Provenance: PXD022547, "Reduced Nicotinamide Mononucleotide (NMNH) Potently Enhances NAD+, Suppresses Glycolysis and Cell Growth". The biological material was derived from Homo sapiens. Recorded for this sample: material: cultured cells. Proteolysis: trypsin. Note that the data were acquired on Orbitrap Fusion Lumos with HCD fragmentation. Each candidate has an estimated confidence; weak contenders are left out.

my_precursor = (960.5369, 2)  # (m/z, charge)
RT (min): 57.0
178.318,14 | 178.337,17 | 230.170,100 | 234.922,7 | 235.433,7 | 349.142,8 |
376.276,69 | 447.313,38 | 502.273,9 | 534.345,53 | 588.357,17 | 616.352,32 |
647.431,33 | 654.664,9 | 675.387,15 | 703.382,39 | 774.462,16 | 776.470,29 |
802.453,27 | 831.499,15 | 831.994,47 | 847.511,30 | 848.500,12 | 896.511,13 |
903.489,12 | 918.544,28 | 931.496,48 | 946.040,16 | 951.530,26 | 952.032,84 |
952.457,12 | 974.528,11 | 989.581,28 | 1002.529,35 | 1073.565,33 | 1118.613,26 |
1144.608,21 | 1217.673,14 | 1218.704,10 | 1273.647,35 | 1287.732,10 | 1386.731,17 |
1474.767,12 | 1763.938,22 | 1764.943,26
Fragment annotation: 230.17 (whole tag); 376.28 (y1); 447.31 (y2); 534.35 (y3); 588.36 (a3); 616.35 (b3); 647.43 (y4); 675.39 (a4); 703.38 (b4); 776.47 (y5); 802.45 (b5); 831.50 (y12^2); 847.51 (y6); 918.54 (y7); 931.50 (b6); 951.53 (p-18^2); 952.03 (p-17^2); 989.58 (y8); 1002.53 (b7); 1073.57 (b8); 1118.61 (y9); 1144.61 (b9); 1273.65 (b10); 1386.73 (b11)
Likeliest peptide: [+42.0106]-SEK[+229.1629]SVEAAAELSAK[+229.1629]
ID confidence: 0.99
Molecular formula: C77[13C]8H144N18[15N]2O29; Share of listed intensity explained: 74%; Cleavages seen: 12 of 13; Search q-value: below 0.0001; Precursor neutral mass: 1919.059 Da; Order not fixed by the main ion series: S1-E2